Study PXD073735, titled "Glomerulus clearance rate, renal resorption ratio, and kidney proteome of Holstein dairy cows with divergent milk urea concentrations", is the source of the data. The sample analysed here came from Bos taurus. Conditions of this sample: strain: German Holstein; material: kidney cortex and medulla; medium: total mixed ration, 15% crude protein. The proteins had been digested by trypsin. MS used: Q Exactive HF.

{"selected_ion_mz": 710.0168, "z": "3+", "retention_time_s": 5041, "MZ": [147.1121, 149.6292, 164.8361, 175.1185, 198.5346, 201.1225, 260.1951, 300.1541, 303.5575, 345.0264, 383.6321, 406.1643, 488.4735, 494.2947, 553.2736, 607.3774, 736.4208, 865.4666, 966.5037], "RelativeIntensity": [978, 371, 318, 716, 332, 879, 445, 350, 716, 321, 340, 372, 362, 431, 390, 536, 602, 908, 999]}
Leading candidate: SDLEM[Oxidation]QIESLTEELAYLK (prob. 0.90)
Elemental formula: C92H150N20O35S; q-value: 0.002; Source protein: Keratin 24 (KRT24, F1MFW9); Position in protein: 263-280; Species: Bos taurus; Neutral mass: 2127.029 Da; Residues whose order the peaks leave open: S1-L10, A15-Y16
Fragment ions:
147.1121,y1
260.1951,y2
494.2947,y4
607.3774,y5
736.4208,y6
865.4666,y7
966.5037,y8
201.1225,int(SL)